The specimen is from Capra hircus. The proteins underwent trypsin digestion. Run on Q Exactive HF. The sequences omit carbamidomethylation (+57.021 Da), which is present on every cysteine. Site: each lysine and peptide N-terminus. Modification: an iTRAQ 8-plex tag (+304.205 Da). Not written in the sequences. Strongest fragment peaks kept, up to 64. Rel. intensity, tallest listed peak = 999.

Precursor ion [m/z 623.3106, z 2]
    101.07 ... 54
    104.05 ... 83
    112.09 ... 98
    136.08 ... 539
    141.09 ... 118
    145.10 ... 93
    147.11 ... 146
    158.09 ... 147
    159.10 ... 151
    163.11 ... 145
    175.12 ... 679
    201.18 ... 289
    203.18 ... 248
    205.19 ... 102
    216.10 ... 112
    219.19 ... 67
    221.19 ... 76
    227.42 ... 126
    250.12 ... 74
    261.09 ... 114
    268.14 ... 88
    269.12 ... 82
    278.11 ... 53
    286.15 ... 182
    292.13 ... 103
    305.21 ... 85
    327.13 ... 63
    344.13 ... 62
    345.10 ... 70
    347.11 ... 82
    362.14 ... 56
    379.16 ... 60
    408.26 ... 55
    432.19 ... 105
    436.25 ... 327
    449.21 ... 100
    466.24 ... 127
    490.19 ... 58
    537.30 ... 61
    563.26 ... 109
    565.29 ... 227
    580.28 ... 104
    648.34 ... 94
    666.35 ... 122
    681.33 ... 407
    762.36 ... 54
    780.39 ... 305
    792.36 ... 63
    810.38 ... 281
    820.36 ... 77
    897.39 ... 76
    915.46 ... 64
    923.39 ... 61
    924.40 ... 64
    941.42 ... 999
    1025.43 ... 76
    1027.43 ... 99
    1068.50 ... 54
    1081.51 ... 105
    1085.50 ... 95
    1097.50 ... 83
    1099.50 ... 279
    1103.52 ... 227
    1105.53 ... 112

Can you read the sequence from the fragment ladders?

Since the precursor at m/z 623.3106 has charge 2+, its neutral mass is 1244.607 Da.

The y ions, taken from the C-terminus, build up from water plus a proton (19.018):
y1 175.12: +156.10 = R
y3 466.24: +291.12 = possibly Q + Y (order not shown)
y4 580.28: +114.04 = N
y5 681.33: +101.05 = T
y6 810.38: +129.05 = E
What is left from the last y ion to MH+: 435.23 = M with the terminal +304.21

b-ion ladder, read starting at the N-terminus, from a single proton (1.007):
b1 436.25: +435.24 = M with the terminal +304.21
b2 565.29: +129.04 = E
b3 666.35: +101.06 = T
b4 780.39: +114.04 = N
Mass difference, last b ion to MH+ minus H2O: 447.21 = an unread stretch

These singly charged ions give only part of the sequence: METN(291.12 Da)R.

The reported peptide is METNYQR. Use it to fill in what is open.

291.12 = YQ (calculated 291.122)
Calculated mass 1244.613 Da; observed 1244.607 Da.

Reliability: almost certain
Fragment ions: y(1) 175.12, y(3) 466.24, y(4) 580.28, y(5) 681.33, y(6) 810.38, b(1) 436.25, b(2) 565.29, b(3) 666.35, b(4) 780.39, y(1)-NH3 158.09, y(2)-NH3 286.15, y(3)-NH3 449.21, y(4)-NH3 563.26, y(6)-H2O 792.36, b(3)-H2O 648.34, b(4)-H2O 762.36, a(1) 408.26, a(2) 537.30, int TN 216.10, int NY-CO 250.12, int NY 278.11, int YQ 292.13, int TNY 379.16, immonium Q 101.07, immonium M 104.05, immonium R-NH3 112.09, immonium Y 136.08